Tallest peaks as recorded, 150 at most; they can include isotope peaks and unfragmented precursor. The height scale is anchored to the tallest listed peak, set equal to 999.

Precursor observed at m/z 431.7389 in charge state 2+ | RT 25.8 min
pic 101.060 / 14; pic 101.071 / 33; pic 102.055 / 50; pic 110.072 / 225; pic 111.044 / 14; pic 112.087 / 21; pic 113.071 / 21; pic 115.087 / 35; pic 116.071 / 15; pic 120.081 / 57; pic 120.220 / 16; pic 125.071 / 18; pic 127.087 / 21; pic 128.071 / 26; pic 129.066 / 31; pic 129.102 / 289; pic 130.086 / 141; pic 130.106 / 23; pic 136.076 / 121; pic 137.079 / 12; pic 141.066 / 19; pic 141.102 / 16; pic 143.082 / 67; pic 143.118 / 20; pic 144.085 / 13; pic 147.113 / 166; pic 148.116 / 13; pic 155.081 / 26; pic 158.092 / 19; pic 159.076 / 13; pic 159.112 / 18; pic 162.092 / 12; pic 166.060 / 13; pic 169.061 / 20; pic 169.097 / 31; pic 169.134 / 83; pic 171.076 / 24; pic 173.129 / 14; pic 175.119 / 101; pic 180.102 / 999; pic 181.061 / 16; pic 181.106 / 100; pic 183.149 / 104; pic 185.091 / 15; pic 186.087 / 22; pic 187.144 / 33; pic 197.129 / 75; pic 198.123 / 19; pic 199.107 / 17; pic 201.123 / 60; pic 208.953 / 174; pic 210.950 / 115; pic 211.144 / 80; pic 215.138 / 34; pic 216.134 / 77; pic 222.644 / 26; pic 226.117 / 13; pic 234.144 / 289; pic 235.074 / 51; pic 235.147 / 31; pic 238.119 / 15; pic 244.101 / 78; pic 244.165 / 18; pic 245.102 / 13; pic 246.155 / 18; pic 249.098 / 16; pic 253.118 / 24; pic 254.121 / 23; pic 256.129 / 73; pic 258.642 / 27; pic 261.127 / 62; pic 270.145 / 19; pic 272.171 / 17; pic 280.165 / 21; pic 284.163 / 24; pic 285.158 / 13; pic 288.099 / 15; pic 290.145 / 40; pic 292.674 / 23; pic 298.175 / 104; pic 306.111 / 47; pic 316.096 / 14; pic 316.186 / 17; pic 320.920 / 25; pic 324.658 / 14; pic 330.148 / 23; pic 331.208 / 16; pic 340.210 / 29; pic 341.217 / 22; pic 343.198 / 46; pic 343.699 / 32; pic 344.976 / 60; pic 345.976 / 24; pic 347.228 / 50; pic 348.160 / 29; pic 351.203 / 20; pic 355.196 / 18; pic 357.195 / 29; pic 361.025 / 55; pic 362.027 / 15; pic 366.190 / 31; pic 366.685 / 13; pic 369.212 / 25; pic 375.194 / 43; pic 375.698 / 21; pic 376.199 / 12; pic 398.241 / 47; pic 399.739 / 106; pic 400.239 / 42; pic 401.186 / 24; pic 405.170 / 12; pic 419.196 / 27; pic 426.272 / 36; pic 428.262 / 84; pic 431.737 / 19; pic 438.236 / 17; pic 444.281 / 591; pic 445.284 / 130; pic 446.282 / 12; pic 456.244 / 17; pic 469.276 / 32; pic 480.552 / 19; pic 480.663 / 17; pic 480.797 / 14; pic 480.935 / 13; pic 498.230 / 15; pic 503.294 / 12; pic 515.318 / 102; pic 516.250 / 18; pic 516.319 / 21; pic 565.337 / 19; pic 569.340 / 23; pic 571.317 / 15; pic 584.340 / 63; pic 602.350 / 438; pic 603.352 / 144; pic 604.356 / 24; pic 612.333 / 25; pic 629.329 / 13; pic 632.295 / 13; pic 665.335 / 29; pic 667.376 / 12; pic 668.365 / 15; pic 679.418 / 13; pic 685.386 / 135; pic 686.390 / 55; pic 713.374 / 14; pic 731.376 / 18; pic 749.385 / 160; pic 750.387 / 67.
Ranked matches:
1) LM(ox)SAPLSK [99%]
Chemical formula: C37H67N9O12S
Calculated monoisotopic mass: 861.4630 Da
Precursor error: +0.3 ppm
Bond coverage: 7 of 7
Observed mass: 861.463 Da
Order taken from the database: none
Peak labels:
129.102 y1-H2O
130.086 y1-NH3
130.106 y1-H2O iso1
147.113 y1
148.116 y1 iso1
197.129 b2-CH4SO
216.134 y2-H2O
222.644 y4^2
234.144 y2
235.147 y2 iso1
238.119 internal SAP-H2O
256.129 internal SAP
261.127 b2
280.165 internal PLS-H2O
288.099 internal M(ox)SA-H2O
292.674 y6-H2O^2
298.175 internal PLS
306.111 internal M(ox)SA
330.148 b3-H2O
343.198 y7-CH4SO^2
343.699 y7-CH4SO^2 iso1
347.228 y3
348.160 b3
355.196 b4-CH4SO
366.190 y7-H2O^2
366.685 y7-NH3^2
369.212 internal SAPL
375.194 y7^2
375.698 y7^2 iso1
376.199 y7^2 iso2
399.739 prec-CH4SO^2
400.239 prec-CH4SO^2 iso1
401.186 b4-H2O
419.196 b4
426.272 y4-H2O
431.737 prec^2
444.281 y4
445.284 y4 iso1
515.318 y5
516.250 b5
516.319 y5 iso1
565.337 b6-CH4SO
584.340 y6-H2O
602.350 y6
603.352 y6 iso1
604.356 y6 iso2
629.329 b6
685.386 y7-CH4SO
686.390 y7-CH4SO iso1
731.376 y7-H2O
749.385 y7
750.387 y7 iso1

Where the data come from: The sample was obtained from Drosophila melanogaster. Cleavage enzyme: trypsin. Instrument and fragmentation method: Q Exactive, HCD.